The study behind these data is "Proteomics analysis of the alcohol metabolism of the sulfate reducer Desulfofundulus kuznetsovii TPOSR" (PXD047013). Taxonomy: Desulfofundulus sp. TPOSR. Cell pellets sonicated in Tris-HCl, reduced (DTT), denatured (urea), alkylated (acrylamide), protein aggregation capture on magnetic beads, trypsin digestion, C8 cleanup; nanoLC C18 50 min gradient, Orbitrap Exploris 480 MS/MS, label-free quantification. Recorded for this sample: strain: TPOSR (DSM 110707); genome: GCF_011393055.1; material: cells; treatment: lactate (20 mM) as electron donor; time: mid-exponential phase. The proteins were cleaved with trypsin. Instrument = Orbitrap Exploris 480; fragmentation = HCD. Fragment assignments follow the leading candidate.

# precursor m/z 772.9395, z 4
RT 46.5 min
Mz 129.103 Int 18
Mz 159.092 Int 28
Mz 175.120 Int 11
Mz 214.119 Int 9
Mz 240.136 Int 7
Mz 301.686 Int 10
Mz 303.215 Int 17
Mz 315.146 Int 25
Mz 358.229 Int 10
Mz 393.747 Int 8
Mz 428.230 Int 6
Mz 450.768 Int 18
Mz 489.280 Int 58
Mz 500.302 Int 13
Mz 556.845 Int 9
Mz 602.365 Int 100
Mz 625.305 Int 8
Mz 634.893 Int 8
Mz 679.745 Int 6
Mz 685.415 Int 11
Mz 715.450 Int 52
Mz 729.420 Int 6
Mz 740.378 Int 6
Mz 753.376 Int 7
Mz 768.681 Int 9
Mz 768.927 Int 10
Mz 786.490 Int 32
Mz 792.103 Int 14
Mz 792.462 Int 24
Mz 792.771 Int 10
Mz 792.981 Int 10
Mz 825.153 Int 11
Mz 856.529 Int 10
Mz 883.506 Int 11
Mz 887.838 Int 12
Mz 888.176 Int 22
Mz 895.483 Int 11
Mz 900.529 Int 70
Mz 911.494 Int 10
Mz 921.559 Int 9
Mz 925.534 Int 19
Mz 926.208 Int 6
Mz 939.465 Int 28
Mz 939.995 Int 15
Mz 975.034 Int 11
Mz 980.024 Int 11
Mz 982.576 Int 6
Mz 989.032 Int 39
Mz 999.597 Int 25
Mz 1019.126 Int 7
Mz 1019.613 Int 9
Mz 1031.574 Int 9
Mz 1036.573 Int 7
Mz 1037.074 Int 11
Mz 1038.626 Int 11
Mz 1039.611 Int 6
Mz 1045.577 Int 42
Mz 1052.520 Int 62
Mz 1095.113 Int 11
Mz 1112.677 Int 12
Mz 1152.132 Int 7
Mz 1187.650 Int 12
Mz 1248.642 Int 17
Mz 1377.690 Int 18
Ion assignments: 175.120: y1 +R, 303.215: y2 +K, 489.280: y4 +GE, 602.365: y5 +I, 301.686: y5^2+, 715.450: y6 +I, 358.229: y6^2+, 786.490: y7 +A, 393.747: y7^2+, 900.529: y8 +N, 450.768: y8^2+, 999.597: y9 +V, 500.302: y9^2+, 1112.677: y10 +L, 556.845: y10^2+, 634.893: y12^2+ +GV, 685.415: y13^2+ +T, 856.529: y16^2+ +KTL, 679.745: y19^3+ +PVE, 825.153: y23^3+, 887.838: y25^3+ +ST, 925.534: y26^3+ +L, 315.146: b3 +GAW, 428.230: b4 +L, 753.376: b7 +STH, 1052.520: b10 +GEL, 1248.642: b12 +PV, 1377.690: b13 +E, 989.032: b19^2+, 1045.577: b20^2+ +L, 1095.113: b21^2+ +V, 1152.132: b22^2+ +N, 1187.650: b23^2+ +A, 792.103: b23^3+, 883.506: y8-17, 982.576: y9-17, 980.024: b19-18^2+, 1036.573: b20-18^2+, 768.681: parent-17^4+, 214.119: int VN, 159.092: Imm-W, 768.927: parent-17^4+ isotope, 888.176: y25^3+ isotope, 1037.074: b20-18^2+ isotope
Interpretation: GAWLSTHGELPVEKTLTGVLVNAIIGEKR - 0.99
PTMs: none
Mass error: +6.7 ppm
Explained intensity: 80%
Neutral mass: 3087.729 Da
Order not fixed by the main ion series: G1-W3, S5-T6, G8-L10, P11-V12, K14-L16, G18-V19, G26-E27